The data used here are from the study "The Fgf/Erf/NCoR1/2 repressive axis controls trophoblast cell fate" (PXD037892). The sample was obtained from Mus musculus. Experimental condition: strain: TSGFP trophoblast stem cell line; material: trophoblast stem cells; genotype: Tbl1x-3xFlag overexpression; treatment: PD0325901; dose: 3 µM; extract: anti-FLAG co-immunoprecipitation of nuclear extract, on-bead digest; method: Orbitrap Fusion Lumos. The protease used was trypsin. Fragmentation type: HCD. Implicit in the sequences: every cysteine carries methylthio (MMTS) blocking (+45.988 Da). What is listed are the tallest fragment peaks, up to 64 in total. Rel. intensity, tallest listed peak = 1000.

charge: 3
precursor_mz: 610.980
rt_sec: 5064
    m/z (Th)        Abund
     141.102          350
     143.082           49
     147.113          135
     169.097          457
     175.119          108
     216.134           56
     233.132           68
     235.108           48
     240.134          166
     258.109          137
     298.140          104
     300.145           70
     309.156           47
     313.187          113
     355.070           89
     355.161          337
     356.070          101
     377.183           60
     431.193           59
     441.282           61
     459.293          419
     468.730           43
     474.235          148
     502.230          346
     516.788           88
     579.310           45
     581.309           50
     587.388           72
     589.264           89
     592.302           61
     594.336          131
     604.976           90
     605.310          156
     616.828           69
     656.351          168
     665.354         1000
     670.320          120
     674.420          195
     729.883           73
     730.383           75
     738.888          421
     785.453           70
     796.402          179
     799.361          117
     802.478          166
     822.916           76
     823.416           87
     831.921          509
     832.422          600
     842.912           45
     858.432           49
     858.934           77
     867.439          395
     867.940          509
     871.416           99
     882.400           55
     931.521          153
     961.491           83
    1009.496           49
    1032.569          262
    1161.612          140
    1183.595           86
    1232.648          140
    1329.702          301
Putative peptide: PAADFPAETEQSKPSKK
Conf.: 0.99
Not ruled out: none in contention
Elemental formula: C80H127N21O28
Matched intensity: 88%
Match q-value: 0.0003
From protein: DNA topoisomerase 2-alpha (Top2a, Q01320)
Neutral mass: 1829.918 Da
Assigned peaks: 141.102: a2 | 143.082: internal AA | 147.113: y1 | 169.097: b2 | 216.134: internal SK | 240.134: b3 | 258.109: internal EQ | 298.140: internal PAE | 313.187: internal SKP | 355.161: b4 | 431.193: internal ADFP | 441.282: y4-H2O | 459.293: y4 | 474.235: a5 | 502.230: b5 | 516.788: y9 2+ | 581.309: y10 2+ | 587.388: y5 | 604.976: parent-H2O 3+ | 605.310: parent-NH3 3+ | 616.828: y11 2+ | 656.351: y12-H2O 2+ | 665.354: y12 2+ | 670.320: b7 | 674.420: y6 | 729.883: y13-H2O 2+ | 730.383: y13-H2O 2+ isotope | 738.888: y13 2+ | 785.453: y7-NH3 | 796.402: y14 2+ | 799.361: b8 | 802.478: y7 | 822.916: y15-H2O 2+ | 823.416: y15-H2O 2+ isotope | 831.921: y15 2+ | 832.422: y15 2+ isotope | 842.912: b16 2+ | 858.432: y16-H2O 2+ | 858.934: y16-NH3 2+ | 867.439: y16 2+ | 867.940: y16 2+ isotope | 882.400: b9-H2O | 931.521: y8 | 1032.569: y9 | 1161.612: y10 | 1232.648: y11 | 1329.702: y12